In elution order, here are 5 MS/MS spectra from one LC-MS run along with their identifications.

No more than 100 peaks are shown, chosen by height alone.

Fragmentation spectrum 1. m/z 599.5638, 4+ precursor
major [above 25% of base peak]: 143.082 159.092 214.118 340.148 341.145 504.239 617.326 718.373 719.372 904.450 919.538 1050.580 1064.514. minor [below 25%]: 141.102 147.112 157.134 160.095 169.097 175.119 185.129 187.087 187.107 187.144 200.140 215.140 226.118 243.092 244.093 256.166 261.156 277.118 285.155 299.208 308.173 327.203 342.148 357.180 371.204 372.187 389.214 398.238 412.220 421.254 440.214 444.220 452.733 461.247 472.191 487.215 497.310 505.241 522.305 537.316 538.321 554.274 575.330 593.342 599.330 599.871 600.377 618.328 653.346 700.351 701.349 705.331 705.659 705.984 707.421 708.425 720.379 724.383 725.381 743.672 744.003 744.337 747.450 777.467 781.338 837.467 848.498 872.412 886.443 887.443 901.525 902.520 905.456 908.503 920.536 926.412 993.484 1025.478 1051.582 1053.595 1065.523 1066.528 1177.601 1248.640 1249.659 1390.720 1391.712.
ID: AAAIAVIHTAMPAGDVWTIDQNK selected as M+2
Reliability: almost certain, 99%
Calculated mass: 2392.2209 Da
Fragment ions:
147.112 y1
261.156 y2
389.214 y3
504.239 y4
617.326 y5
718.373 y6
904.450 y7
452.733 y7 2+
143.082 b2
214.118 b3
327.203 b4
398.238 b5
497.310 b6
747.450 b8
848.498 b9
919.538 b10
1050.580 b11
1390.720 b15
371.204 y3-H2O
372.187 y3-NH3
487.215 y4-NH3
886.443 y7-H2O
444.220 y7-NH3 2+
901.525 b10-H2O
299.208 a4
141.102 int. PA-CO
157.134 int. AI-CO
169.097 int. PA
185.129 int. AI
187.144 int. TI-CO
215.140 int. TI
226.118 int. PAG
244.093 int. DQ
256.166 int. AAI
341.145 int. PAGD
357.180 int. IDQ
421.254 int. AVIH
440.214 int. PAGDV
159.092 imm W
160.095 imm W iso1
342.148 int. PAGD iso1
505.241 y4 iso1
618.328 y5 iso1
719.372 y6 iso1
720.379 y6 iso2
887.443 y7-H2O iso1
902.520 b10-H2O iso1
905.456 y7 iso1
920.536 b10 iso1
1051.582 b11 iso1
1391.712 b15 iso1

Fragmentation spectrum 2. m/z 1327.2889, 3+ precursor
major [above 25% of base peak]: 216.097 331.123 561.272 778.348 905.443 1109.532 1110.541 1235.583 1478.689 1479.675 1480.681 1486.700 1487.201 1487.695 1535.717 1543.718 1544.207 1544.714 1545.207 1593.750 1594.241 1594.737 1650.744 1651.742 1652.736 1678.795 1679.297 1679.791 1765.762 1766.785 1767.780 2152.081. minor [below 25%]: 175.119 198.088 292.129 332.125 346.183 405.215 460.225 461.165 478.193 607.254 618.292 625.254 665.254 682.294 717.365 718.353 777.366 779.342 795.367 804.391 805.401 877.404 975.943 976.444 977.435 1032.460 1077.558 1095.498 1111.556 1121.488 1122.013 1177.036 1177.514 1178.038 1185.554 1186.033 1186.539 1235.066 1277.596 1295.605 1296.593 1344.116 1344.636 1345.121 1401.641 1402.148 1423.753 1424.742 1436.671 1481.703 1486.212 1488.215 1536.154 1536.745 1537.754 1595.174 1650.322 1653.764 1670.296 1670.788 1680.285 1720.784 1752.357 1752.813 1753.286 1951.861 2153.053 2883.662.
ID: NTDFFGLVDGLNFAVQYQGKN(deam)GNPSGEGFTSGVTNNGR
Reliability: highly likely, 90%
Alternatives: NTDFFGLVDGLNFAVQYQGKNGN(deam)PSGEGFTSGVTNNGR (less likely, 5%)
These differ only in where the modification sits.
Calculated mass: 3978.8409 Da
Fragment ions, taking the likeliest candidate:
175.119 y1
346.183 y3
460.225 y4
561.272 y5
717.365 y7
804.391 y8
905.443 y9
1109.532 y11
1295.605 y13
1479.675 y15
1593.750 y16
1650.744 y17
1765.762 y18
975.943 y20 2+
1121.488 y22 2+
1185.554 y23 2+
1235.066 y24 2+
1344.116 y26 2+
1486.212 y29 2+
1543.718 y30 2+
216.097 b2
331.123 b3
478.193 b4
625.254 b5
682.294 b6
795.367 b7
1277.596 y13-H2O
1177.036 y23-NH3 2+
198.088 b2-H2O
461.165 b4-NH3
607.254 b5-H2O
665.254 b6-NH3
777.366 b7-H2O
778.348 b7-NH3
877.404 b8-NH3
1651.742 b32-H2O 2+
292.129 int. QY
332.125 b3 iso1
805.401 y8 iso1
976.444 y20 2+ iso1
1110.541 y11 iso1
1480.681 y15 iso1
1544.207 y30 2+ iso1
1544.714 y30 2+ iso2
1545.207 y30 2+ iso3

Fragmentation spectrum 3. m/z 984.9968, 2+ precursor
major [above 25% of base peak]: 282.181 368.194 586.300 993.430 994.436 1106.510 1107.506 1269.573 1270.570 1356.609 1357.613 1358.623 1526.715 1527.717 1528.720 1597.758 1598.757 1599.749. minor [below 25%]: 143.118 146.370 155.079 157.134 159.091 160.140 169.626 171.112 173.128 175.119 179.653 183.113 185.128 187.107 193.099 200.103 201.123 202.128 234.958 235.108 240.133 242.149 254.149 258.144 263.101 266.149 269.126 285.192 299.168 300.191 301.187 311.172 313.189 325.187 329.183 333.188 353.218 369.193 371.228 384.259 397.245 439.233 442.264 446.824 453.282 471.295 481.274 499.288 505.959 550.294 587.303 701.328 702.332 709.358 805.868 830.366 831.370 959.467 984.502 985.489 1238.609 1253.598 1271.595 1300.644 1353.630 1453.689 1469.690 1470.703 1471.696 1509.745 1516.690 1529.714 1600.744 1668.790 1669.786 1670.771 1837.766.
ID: ISVAAGLSYLYEDFTYR selected as M+1
Reliability: almost certain, 99%
Calculated mass: 1966.9676 Da
Fragment ions:
175.119 y1
439.233 y3
586.300 y4
701.328 y5
830.366 y6
993.430 y7
1106.510 y8
1269.573 y9
1356.609 y10
1469.690 y11
1526.715 y12
1597.758 y13
1668.790 y14
201.123 b2
300.191 b3
371.228 b4
442.264 b5
499.288 b6
183.113 b2-H2O
282.181 b3-H2O
353.218 b4-H2O
481.274 b6-H2O
173.128 a2
471.295 a6
143.118 int. VA-CO
171.112 int. VA
187.107 int. SV
200.103 int. AAG
235.108 int. DF-CO
240.133 int. SVA-H2O
242.149 int. VAA
258.144 int. SVA
263.101 int. DF
313.189 int. AAGL
329.183 int. SVAA
202.128 b2 iso1
587.303 y4 iso1
702.332 y5 iso1
831.370 y6 iso1
994.436 y7 iso1
1107.506 y8 iso1
1270.570 y9 iso1
1357.613 y10 iso1
1358.623 y10 iso2
1470.703 y11 iso1
1471.696 y11 iso2
1527.717 y12 iso1
1528.720 y12 iso2
1529.714 y12 iso3
1598.757 y13 iso1
1599.749 y13 iso2
1600.744 y13 iso3
1669.786 y14 iso1

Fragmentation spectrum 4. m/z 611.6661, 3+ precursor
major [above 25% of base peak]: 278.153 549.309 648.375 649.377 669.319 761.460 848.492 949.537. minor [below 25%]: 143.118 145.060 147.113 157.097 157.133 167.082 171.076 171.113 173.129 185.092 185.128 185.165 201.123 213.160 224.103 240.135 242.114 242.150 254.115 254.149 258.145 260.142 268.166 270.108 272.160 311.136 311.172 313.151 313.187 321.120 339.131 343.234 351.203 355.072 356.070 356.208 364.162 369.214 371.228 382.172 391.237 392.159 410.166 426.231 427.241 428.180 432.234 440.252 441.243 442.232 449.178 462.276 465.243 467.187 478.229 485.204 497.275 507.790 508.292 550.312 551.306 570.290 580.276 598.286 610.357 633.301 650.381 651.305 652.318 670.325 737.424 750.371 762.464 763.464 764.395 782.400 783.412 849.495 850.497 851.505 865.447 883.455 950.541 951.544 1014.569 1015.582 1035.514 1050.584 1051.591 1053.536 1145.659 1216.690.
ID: DGPSAGIALTTSIVSAIMK selected as M+1
Reliability: almost certain, 99%
Calculated mass: 1830.9761 Da
Fragment ions:
147.113 y1
278.153 y2
391.237 y3
462.276 y4
549.309 y5
648.375 y6
761.460 y7
848.492 y8
949.537 y9
1050.584 y10
270.108 b3
428.180 b5
485.204 b6
598.286 b7
669.319 b8
782.400 b9
883.455 b10
260.142 y2-H2O
1145.659 y11-H2O
1216.690 y12-H2O
339.131 b4-H2O
410.166 b5-H2O
467.187 b6-H2O
580.276 b7-H2O
651.305 b8-H2O
764.395 b9-H2O
865.447 b10-H2O
1053.536 b12-H2O
145.060 a2
242.114 a3
570.290 a7
143.118 int. GI-CO
157.097 int. PS-CO
157.133 int. IA-CO
167.082 int. PS-H2O
171.113 int. GI
173.129 int. SI-CO
185.092 int. PS
185.128 int. IA
185.165 int. IV-CO
201.123 int. SI
213.160 int. IV
240.135 int. VSA-H2O
242.150 int. AGI
254.149 int. SAI-H2O
258.145 int. VSA
272.160 int. SAI
313.151 int. GPSA
313.187 int. AGIA
371.228 int. IVSA
497.275 int. PSAGIA
550.312 y5 iso1
649.377 y6 iso1
650.381 y6 iso2
670.325 b8 iso1
762.464 y7 iso1
763.464 y7 iso2
849.495 y8 iso1
850.497 y8 iso2
851.505 y8 iso3
950.541 y9 iso1
951.544 y9 iso2
1051.591 y10 iso1

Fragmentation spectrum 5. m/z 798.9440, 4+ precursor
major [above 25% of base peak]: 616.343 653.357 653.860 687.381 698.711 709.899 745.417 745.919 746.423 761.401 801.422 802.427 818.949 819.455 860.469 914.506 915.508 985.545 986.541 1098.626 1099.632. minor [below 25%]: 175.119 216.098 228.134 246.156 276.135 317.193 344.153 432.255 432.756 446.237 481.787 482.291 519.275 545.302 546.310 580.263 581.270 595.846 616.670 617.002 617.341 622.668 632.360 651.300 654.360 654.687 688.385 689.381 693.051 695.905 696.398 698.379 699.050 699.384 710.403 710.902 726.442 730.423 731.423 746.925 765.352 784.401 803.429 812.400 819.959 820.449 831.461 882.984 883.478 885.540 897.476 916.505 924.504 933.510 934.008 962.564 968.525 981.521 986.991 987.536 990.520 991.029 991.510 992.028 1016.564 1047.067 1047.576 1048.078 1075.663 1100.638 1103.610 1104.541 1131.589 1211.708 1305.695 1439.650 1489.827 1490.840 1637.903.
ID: KIEEIIHVIDDIAFQTNLLALNAAVEAAR selected as M+2
Reliability: almost certain, 99%
Calculated mass: 3189.7398 Da
Fragment ions:
175.119 y1
246.156 y2
317.193 y3
446.237 y4
545.302 y5
616.343 y6
687.381 y7
801.422 y8
914.506 y9
985.545 y10
1098.626 y11
1211.708 y12
726.442 b6
432.255 b7 2+
962.564 b8
481.787 b8 2+
1075.663 b9
595.846 b10 2+
1305.695 b11
653.357 b11 2+
709.899 b12 2+
1489.827 b13
745.417 b13 2+
818.949 b14 2+
882.984 b15 2+
933.510 b16 2+
622.668 b16 3+
990.520 b17 2+
1047.067 b18 2+
698.379 b18 3+
1103.610 b19 2+
784.401 y8-NH3
897.476 y9-NH3
968.525 y10-NH3
924.504 b16-H2O 2+
981.521 b17-H2O 2+
216.098 int. TN
228.134 int. NL
276.135 int. FQ
432.756 b7 2+ iso1
482.291 b8 2+ iso1
546.310 y5 iso1
617.341 y6 iso1
653.860 b11 2+ iso1
654.360 b11 2+ iso2
688.385 y7 iso1
698.711 b18 3+ iso1
699.050 b18 3+ iso2
699.384 b18 3+ iso3
710.403 b12 2+ iso1
710.902 b12 2+ iso2
745.919 b13 2+ iso1
746.423 b13 2+ iso2
746.925 b13 2+ iso3
802.427 y8 iso1
803.429 y8 iso2
819.455 b14 2+ iso1
819.959 b14 2+ iso2
883.478 b15 2+ iso1
915.508 y9 iso1
916.505 y9 iso2
934.008 b16 2+ iso1
986.541 y10 iso1
987.536 y10 iso2
991.029 b17 2+ iso1
1047.576 b18 2+ iso1
1048.078 b18 2+ iso2
1099.632 y11 iso1
1100.638 y11 iso2
1490.840 b13 iso1

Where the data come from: Sample details: organism: Bdellovibrio bacteriovorus; material: cells; extract: whole cell extract; method: Q Exactive, HCD, 120 min gradient. Digested with trypsin. Ion dissociation was performed by HCD.